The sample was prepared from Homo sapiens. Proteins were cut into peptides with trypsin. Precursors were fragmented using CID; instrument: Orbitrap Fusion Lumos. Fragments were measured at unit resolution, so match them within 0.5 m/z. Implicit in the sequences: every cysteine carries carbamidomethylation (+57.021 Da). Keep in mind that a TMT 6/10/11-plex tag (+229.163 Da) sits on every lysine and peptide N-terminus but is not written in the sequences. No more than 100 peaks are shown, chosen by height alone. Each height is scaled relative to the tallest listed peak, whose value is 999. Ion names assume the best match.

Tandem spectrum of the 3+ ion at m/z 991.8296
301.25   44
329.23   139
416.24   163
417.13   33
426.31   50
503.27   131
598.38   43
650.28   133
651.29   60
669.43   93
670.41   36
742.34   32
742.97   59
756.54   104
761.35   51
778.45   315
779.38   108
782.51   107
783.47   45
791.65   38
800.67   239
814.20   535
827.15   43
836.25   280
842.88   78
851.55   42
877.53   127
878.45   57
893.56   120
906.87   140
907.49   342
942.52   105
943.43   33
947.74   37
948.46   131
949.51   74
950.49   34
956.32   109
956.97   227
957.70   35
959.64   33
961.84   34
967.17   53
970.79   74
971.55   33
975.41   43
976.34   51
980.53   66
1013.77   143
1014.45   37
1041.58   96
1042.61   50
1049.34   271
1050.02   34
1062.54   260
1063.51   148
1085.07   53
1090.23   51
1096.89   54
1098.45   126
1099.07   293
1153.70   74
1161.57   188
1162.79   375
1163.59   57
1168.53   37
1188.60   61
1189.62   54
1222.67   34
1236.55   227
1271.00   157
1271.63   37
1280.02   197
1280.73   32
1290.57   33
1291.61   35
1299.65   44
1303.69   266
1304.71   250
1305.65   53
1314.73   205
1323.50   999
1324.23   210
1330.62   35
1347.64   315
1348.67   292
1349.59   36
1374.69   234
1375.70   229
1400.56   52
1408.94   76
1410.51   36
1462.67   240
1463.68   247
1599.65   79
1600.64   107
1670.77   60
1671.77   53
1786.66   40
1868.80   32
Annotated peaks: 416.24 y4, 503.27 y5, 650.28 y6, 778.45 y7, 877.53 y8, 948.46 y9, 1062.54 y10, 1161.57 y11, 1290.57 y12, 1347.64 y13, 1462.67 y14, 1599.65 y15, 800.67 y15^2, 1670.77 y16, 836.25 y16^2, 893.56 y17^2, 967.17 y18^2, 1323.50 y25^2, 329.23 b1, 426.31 b2, 598.38 b4, 669.43 b5, 782.51 b6, 942.52 b7, 1041.58 b8, 1303.69 b10, 1374.69 b11, 756.54 b12^2, 814.20 b13^2, 906.87 b15^2, 956.97 b16^2, 1013.77 b17^2, 1049.34 b18^2, 1098.45 b19^2, 1162.79 b20^2, 1236.55 b21^2, 1280.02 b22^2, 761.35 y7-17, 1330.62 y13-17, 417.13 y4 iso1, 651.29 y6 iso1, 670.41 b5 iso1, 779.38 y7 iso1, 783.47 b6 iso1, 878.45 y8 iso1, 943.43 b7 iso1, 949.51 y9 iso1, 1042.61 b8 iso1, 1063.51 y10 iso1, 1304.71 b10 iso1, 1348.67 y13 iso1, 1375.70 b11 iso1, 1463.68 y14 iso1, 1671.77 y16 iso1
Putative peptide: VPATALCVFDAHDGEVNAVQFSPGSR
Probability correct: 99%
Modifications: only the fixed ones; Formula: C127[13C]4H202N35[15N]O41S; Mass error: +0.5 ppm; Share of listed intensity explained: 74%; Bond coverage: 21 of 25; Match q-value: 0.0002; From protein: Autophagy-related protein 16-1 (ATG16L1, Q676U5); Protein positions: 310-335; Observed mass: 2972.467 Da; Stretches of unproven order: A3-T4, P23-R26